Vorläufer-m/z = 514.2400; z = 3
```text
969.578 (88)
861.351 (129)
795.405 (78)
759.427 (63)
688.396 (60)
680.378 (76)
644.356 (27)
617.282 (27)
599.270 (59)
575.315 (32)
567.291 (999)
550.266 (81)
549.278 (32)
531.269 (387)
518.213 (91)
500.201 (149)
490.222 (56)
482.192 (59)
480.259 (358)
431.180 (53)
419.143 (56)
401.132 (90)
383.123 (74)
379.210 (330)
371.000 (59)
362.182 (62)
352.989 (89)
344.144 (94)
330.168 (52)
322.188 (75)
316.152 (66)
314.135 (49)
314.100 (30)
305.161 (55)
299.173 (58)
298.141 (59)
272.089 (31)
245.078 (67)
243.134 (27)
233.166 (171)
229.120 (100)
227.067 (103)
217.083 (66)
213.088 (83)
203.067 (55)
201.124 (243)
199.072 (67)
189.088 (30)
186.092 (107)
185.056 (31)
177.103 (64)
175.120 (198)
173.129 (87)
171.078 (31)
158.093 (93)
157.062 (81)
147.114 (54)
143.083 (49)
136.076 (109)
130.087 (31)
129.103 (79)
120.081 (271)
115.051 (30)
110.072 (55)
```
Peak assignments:
- y1+, 175.120
- y2+, 322.188
- y3+, 379.210
- y4+, 480.259
- y5+, 567.291
- y6+, 680.378
- y7+, 795.405
- b2+, 203.067
- b4+, 419.143
- b5+, 518.213
- b6+, 617.282
- b8+, 861.351
- y1-NH3+, 158.093
- y2-NH3+, 305.161
- y3-NH3+, 362.182
- y5-H2O+, 549.278
- y5-NH3+, 550.266
- b2-H2O+, 185.056
- b3-H2O+, 272.089
- b4-H2O+, 401.132
- b5-H2O+, 500.201
- b6-H2O+, 599.270
- int. ST-H2O, 171.078
- int. IS-CO, 173.129
- int. ST, 189.088
- int. SE-H2O, 199.072
- int. IS, 201.124
- int. SE, 217.083
- int. ED-H2O, 227.067
- int. EV, 229.120
- int. ED, 245.078
- int. SEV-H2O, 298.141
- int. SEV, 316.152
- int. VED, 344.144
- int. N(deam)SEV, 431.180
- imm F, 120.081
Best match: SN(deam)SEVVEDISTGFR [probable, 90%]
Chemical formula: C64H101N17O27
Calculated mass: 1539.7053 Da
Intensity explained: 68%
Precursor neutral mass: 1539.698 Da

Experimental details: The material is from Homo sapiens. Protein cleavage by trypsin. Fragmentation was carried out by HCD.